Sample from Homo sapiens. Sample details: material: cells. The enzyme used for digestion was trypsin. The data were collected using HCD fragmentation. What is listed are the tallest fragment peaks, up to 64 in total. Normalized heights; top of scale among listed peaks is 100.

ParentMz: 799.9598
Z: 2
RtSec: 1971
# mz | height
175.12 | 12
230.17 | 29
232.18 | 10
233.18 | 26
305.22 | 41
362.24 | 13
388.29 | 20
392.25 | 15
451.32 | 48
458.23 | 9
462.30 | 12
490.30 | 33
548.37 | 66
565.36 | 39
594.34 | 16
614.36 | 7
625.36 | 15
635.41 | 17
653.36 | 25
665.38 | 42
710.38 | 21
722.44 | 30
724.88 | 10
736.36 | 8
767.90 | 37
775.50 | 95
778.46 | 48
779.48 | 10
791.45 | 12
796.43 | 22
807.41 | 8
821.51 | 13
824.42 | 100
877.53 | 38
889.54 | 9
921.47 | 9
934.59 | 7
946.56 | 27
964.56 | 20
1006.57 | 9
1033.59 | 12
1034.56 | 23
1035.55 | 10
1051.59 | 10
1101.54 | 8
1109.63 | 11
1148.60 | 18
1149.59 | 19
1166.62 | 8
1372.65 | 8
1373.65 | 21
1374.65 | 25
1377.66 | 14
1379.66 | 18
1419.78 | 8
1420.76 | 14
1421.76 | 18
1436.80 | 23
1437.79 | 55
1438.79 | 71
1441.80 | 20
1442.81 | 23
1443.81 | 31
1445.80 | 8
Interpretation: [+304.2071]-GQYGNPLNK[+304.2071] - 0.99
Chemical formula: C59[13C]14H117N15[15N]4O20 | Explained intensity: 40% | From protein: Disintegrin and metalloproteinase domain-containing protein 10 (ADAM10, O14672) | Residues: 19-27 | Taxon: Homo sapiens | Cleavage: one end was not made by the enzyme | Order not shown by the fragments: none
What each peak is:
305.22 cleaved tag
362.24 b1
451.32 y1
462.30 a2
490.30 b2
565.36 y2
625.36 a3
653.36 b3
710.38 b4
775.50 y4
791.45 parent-NH3^2+
796.43 a5
824.42 b5
889.54 y5
921.47 b6
946.56 y6
1006.57 a7
1034.56 b7
1109.63 y7
1148.60 b8
1149.59 b8 isotope